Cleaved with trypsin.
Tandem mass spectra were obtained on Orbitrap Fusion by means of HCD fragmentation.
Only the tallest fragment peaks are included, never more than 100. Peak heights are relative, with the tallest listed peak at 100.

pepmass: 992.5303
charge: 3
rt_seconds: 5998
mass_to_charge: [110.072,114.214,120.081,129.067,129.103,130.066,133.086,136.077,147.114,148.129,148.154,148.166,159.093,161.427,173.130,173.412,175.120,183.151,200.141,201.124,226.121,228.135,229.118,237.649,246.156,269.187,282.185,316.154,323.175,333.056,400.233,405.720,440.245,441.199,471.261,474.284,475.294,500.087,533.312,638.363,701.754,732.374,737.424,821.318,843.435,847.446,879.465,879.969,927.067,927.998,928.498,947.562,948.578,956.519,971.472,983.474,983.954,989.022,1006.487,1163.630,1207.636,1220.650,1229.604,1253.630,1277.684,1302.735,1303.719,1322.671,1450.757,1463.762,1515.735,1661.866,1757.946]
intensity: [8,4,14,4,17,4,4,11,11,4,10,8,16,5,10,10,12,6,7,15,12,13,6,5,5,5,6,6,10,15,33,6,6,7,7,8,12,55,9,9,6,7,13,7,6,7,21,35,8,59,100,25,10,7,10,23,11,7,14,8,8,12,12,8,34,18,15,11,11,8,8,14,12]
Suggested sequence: LKNDLSVSGINLEEWGGDTPIVYGSALK
Confidence: probable
Formula: C133H211N33O44
Theoretical neutral mass: 2974.5288 Da
Backbone bonds with an ion: 10 of 27
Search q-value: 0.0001
Matched peaks: 129.103 y1-H2O; 136.077 imm. Y; 147.114 y1; 159.093 imm. W; 201.124 y4-NH3(2+); 316.154 DLS internal; 471.261 b4; 474.284 y9(2+); 475.294 y5; 638.363 y6; 732.374 y14(2+); 737.424 y7; 947.562 y9; 1006.487 b19-NH3(2+); 1163.630 y11; 1220.650 y12; 1277.684 y13; 1463.762 y14